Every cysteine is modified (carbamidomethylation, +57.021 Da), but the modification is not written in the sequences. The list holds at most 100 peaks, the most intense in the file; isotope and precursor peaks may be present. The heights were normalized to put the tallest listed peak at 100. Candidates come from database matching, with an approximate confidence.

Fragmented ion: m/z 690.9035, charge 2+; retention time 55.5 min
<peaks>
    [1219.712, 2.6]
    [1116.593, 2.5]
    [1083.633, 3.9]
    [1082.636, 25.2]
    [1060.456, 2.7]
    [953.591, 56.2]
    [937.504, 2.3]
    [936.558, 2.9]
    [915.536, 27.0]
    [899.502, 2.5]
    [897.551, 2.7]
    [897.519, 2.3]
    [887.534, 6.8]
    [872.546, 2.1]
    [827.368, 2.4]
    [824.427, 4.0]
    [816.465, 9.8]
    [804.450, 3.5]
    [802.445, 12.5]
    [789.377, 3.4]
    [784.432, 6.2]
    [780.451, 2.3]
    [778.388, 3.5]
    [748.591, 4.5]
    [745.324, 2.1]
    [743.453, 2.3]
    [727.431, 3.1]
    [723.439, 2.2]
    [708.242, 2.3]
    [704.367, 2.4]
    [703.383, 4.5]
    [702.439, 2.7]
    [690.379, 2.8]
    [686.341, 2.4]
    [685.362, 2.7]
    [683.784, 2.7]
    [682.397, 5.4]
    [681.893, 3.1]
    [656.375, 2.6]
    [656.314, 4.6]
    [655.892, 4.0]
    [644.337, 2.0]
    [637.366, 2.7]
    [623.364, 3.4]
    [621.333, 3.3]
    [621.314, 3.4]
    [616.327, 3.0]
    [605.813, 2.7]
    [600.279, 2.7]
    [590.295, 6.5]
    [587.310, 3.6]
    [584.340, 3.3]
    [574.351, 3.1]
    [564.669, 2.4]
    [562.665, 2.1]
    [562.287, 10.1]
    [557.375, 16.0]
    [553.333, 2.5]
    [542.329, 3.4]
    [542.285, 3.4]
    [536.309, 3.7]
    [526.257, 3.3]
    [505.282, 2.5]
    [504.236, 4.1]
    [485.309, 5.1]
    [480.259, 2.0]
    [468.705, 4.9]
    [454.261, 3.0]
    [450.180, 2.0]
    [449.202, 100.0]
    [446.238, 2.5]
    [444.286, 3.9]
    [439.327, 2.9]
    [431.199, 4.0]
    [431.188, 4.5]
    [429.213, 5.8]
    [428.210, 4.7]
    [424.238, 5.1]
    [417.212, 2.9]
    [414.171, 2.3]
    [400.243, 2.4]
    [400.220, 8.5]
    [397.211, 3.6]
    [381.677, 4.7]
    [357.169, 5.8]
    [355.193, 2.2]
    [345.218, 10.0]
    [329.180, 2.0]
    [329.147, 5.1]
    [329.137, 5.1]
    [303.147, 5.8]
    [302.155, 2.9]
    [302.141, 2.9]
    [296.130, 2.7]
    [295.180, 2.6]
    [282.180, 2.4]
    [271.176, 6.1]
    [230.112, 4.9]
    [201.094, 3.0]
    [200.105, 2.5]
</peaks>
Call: AGAVEPLWLVGLR [almost certain]
Precursor mass error: -0.1 ppm
Cleavages seen: 7 of 12
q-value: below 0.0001
From protein: biotin--[biotin carboxyl-carrier protein] ligase (CCNA_02014, A0A0H3C9M0)
Protein's organism: Caulobacter vibrioides
Neutral mass: 1379.792 Da
Termini: one end was not made by the enzyme
Peak identities: [(953.591, "y8"), (1082.636, "y9"), (557.375, "y5"), (345.218, "y3"), (400.220, "a5"), (271.176, "y2-NH3"), (682.397, "p-NH3++"), (428.210, "b5"), (824.427, "b8"), (444.286, "y4"), (1083.633, "y9 M+1"), (681.893, "p-H2O++"), (936.558, "y8-NH3"), (200.105, "b3"), (743.453, "y6"), (937.504, "b9")]

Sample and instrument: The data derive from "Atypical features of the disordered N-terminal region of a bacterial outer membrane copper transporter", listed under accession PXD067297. The sample analysed here came from Caulobacter vibrioides NA1000. Sample details: strain: NA1000; medium: PYE. Protein cleavage by trypsin. What were the spectra measured on? timsTOF Pro.